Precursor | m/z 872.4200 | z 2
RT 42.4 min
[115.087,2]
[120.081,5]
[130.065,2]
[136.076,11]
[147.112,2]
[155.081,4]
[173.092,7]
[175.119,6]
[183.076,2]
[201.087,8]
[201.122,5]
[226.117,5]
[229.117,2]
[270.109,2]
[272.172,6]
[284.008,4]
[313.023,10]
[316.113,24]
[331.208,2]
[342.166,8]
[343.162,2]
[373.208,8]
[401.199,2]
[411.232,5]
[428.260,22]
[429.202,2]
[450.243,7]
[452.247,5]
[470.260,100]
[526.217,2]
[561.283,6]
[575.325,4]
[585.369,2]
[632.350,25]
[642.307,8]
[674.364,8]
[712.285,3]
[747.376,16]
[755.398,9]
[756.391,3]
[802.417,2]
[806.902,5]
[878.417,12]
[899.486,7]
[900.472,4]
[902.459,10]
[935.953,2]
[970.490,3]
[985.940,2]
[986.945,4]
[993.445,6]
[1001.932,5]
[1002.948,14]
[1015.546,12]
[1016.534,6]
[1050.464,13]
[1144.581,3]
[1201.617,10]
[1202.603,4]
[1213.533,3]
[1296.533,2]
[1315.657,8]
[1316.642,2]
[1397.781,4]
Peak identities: {"147.112": "y1", "373.208": "y3", "470.260": "y4", "642.307": "y6", "755.398": "y7", "902.459": "y8", "1015.546": "y9", "1144.581": "y10", "1201.617": "y11", "1315.657": "y12", "201.087": "b2", "316.113": "b3", "429.202": "b4", "452.247": "y4-H2O", "183.076": "b2-H2O", "526.217": "b5-NH3", "712.285": "b7-NH3", "173.092": "a2", "201.122": "internal DL-CO", "229.117": "internal DL", "270.109": "internal GDP", "343.162": "internal DLN", "120.081": "imm. F"}
Potential peptides:
1. AEDLNGELFLGDPPEK (0.99)
Chemical formula: C77H118N18O28
Calculated monoisotopic mass: 1742.8363 Da
Precursor mass error: -6.2 ppm
Share of listed intensity explained: 48%
Protein match: Brevican core protein (BCAN, Q96GW7)
Residues: 252-267
Species: Homo sapiens
Order taken from the database: A1-E2, G11-D12, P14-E15

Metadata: Sample species: Homo sapiens. Frag. method: HCD.